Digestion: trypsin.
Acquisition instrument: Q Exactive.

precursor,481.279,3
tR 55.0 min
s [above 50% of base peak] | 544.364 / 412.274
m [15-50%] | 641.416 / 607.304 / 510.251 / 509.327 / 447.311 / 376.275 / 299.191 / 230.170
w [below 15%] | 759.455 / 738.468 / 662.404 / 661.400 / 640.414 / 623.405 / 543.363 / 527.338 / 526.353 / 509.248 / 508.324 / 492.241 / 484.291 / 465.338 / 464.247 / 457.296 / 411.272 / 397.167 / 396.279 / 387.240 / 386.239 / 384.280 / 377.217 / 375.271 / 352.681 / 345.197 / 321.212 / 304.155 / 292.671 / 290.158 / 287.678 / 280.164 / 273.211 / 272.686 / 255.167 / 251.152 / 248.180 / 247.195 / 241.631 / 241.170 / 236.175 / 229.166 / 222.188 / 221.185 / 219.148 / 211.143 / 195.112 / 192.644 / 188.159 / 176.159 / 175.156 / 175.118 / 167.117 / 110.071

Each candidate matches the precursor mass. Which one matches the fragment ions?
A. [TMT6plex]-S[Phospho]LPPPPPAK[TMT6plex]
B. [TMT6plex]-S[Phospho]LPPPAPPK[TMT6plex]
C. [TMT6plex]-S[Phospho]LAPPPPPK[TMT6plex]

Selected: A, [TMT6plex]-S[Phospho]LPPPPPAK[TMT6plex]. Compare the matched b and y ions: 10 for A, 7 for B and 3 for C.

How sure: very high
Ions assigned: 167.117 [internal-PP-CO], 195.112 [internal-PP], 211.143 [internal-LP], 230.170 [intact tag], 272.686 [y3²⁺], 321.212 [y4²⁺], 376.275 [y1], 397.167 [b1], 412.274 [b2-H3PO4], 447.311 [y2], 492.241 [b2-H2O], 509.327 [b3-H3PO4], 510.251 [b2], 526.353 [y3-H2O], 527.338 [y3-NH3], 544.364 [y3], 607.304 [b3], 623.405 [y4-H2O], 641.416 [y4], 738.468 [y5]